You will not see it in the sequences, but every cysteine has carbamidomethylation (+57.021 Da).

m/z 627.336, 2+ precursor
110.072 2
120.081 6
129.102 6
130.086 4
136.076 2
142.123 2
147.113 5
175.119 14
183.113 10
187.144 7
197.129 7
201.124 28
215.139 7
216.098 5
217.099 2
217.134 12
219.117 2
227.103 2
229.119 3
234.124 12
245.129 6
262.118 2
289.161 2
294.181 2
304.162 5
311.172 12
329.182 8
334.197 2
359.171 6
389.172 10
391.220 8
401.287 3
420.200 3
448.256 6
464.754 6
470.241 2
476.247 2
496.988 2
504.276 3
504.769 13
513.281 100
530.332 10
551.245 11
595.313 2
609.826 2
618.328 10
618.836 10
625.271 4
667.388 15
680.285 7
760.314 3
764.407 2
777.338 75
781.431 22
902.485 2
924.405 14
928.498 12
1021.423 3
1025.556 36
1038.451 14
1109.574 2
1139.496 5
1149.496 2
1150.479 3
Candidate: EVPFNHEILR
Chance of being right: 0.99
Modifications: none; Elemental formula: C57H88N16O16; Theoretical neutral mass: 1252.6564 Da; Intensity explained: 59%; Cleavages seen: 7 of 9; Source protein: COP9 signalosome complex subunit 6 (COPS6, Q7L5N1); Order not shown by the fragments: E1-V2
Marked peaks: imm. H 110.072 | imm. F 120.081 | y1 175.119 | int VP 197.129 | a2 201.124 | int PF-CO 217.134 | b2 229.119 | int FN-CO 234.124 | int PF 245.129 | int FN 262.118 | y5^2+ 334.197 | int PFN 359.171 | y6^2+ 391.220 | y3 401.287 | y7^2+ 464.754 | y8-H2O^2+ 504.276 | y8-NH3^2+ 504.769 | y8^2+ 513.281 | y4 530.332 | precursor-H2O^2+ 618.328 | precursor-H2O^2+ isotope 618.836 | int PFNHE 625.271 | y5 667.388 | y6-NH3 764.407 | y6 781.431 | y7 928.498 | y8 1025.556
Further peaks fit a co-eluting peptide: LTNFPEMMNR (2+), giving b2 215.139 | y2 289.161 | b3 329.182 | y3 420.200 | y4 551.245 | y5 680.285 | y6 777.338 | y7 924.405 | y8 1038.451 | y9 1139.496

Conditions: Taxon: Homo sapiens. Fragmentation: HCD.